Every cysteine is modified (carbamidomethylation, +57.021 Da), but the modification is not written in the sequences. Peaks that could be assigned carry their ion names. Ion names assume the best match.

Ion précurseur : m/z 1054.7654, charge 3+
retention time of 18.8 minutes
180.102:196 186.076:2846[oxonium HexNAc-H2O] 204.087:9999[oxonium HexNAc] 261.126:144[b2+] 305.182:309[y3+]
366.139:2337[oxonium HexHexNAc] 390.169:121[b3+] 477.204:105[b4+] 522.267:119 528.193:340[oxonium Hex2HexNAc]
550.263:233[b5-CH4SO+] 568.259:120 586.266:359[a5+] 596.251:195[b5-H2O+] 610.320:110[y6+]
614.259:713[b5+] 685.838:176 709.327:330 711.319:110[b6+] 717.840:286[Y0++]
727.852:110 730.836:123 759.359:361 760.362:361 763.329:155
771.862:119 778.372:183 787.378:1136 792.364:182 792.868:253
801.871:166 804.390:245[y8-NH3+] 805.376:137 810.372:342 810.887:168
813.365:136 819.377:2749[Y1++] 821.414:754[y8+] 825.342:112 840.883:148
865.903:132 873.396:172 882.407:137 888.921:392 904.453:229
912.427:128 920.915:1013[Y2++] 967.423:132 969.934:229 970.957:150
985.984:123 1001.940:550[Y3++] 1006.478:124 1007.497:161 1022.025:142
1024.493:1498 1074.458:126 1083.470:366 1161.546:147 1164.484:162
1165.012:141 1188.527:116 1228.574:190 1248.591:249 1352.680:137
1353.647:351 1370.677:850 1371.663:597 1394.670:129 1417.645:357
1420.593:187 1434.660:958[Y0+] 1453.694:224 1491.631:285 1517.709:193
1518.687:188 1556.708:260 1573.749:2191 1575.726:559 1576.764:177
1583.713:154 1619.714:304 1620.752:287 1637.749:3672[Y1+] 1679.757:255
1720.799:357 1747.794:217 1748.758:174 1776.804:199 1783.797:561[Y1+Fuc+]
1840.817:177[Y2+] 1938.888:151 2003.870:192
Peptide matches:
- IM(+15.99)ESHPN(+1727.61)GTFSAK (good, 90%)
PTMs: oxidation on M2 and an N-glycan of composition HexNAc3Hex6Fuc1 on N7; Formula: C127H204N20O70S; Calculated mass: 3161.2739 Da; Mass error: +0.2 ppm; Bonds covered: 7 of 12

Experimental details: Digest: trypsin. For these measurements the instrument was Q Exactive and fragmentation was done by HCD.